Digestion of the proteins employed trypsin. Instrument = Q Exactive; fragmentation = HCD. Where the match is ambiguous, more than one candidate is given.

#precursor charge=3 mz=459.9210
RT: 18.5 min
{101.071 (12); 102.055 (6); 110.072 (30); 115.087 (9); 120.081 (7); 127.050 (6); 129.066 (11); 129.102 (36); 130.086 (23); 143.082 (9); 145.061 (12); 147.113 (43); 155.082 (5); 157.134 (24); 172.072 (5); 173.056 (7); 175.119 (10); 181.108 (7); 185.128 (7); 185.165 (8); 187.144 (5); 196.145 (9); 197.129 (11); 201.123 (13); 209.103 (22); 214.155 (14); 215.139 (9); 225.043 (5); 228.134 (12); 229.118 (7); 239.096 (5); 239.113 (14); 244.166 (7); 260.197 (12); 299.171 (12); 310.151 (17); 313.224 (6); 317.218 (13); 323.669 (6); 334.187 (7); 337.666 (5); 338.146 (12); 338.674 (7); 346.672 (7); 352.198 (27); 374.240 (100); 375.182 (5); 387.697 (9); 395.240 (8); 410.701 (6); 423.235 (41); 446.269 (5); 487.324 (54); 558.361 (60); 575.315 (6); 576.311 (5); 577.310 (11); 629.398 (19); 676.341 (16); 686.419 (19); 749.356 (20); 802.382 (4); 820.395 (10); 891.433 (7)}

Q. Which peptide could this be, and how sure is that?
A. LTHAPGN(+0.98)GAAIGGLK
ID confidence: 0.98
Other contenders: none in contention

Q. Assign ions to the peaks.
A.
101.071: int. GA-28
110.072: imm. H
115.087: int. AA-28
129.066: int. GA
129.102: y1-18
130.086: y1-17
143.082: int. AA
145.061: int. GN(+0.98)-28
147.113: y1
155.082: int. PG
157.134: int. AI-28
173.056: int. GN(+0.98)
181.108: int. HA-28
185.128: int. AI
187.144: a2
197.129: b2-18
209.103: int. HA
215.139: b2
228.134: int. IGG
239.113: int. TH
244.166: y5^2
260.197: y2
299.171: int. AIGG
310.151: int. THA
317.218: y3
334.187: b3-18
337.666: b7-18^2
346.672: b7^2
352.198: b3
374.240: y4
375.182: b8^2
395.240: a4
410.701: b9^2
423.235: b4
487.324: y5
558.361: y6
577.310: b6
629.398: y7
686.419: y8
749.356: b8
802.382: b9-18
820.395: b9
891.433: b10

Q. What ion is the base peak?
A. Peak m/z 374.240 -> y4: the last 4 residues (GGLK), charge 1+.